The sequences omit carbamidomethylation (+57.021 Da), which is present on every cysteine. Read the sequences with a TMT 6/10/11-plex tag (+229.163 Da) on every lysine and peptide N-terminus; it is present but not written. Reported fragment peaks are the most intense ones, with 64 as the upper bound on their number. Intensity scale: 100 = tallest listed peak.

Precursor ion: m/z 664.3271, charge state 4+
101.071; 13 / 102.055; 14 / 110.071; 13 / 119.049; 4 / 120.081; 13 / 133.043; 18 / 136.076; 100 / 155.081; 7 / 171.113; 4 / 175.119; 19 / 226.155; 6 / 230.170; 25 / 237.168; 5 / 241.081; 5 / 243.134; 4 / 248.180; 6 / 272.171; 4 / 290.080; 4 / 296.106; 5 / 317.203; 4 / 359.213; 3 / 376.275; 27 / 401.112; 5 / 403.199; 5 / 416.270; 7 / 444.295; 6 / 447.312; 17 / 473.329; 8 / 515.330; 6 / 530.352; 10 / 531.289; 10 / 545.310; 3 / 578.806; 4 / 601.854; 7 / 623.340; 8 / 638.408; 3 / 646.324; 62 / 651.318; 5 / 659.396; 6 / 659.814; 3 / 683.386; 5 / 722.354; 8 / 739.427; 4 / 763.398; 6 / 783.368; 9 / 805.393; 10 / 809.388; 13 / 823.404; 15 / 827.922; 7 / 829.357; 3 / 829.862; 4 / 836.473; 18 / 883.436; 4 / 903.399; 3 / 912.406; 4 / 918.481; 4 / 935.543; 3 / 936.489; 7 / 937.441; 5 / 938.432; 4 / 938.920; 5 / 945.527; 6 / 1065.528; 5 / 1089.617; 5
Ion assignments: 175.119 is y1 +R | 444.295 is y4 +VVA | 515.330 is y5 +A | 739.427 is y7 +SH | 836.473 is y8 +P | 935.543 is y9 +V | 317.203 is b1 +S | 416.270 is b2 +V | 1089.617 is y11-CH4SO | 101.071 is immonium Q | 102.055 is immonium E | 110.071 is immonium H | 133.043 is immonium C(cam) | 136.076 is immonium Y | 230.170 is intact tag
Putative peptide: SVDNYQECYLAM(ox)VPSHAVVAR [0.90]
Theoretical neutral mass: 2653.2831 Da
Precursor error: -1.5 ppm
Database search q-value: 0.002
Neutral mass: 2653.279 Da
Residues the ladder does not order: D3-M12, S15-H16, V18-A20

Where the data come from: The sample was taken from Bos taurus. Enzyme used for proteolysis: trypsin. Spectra were acquired on Q Exactive.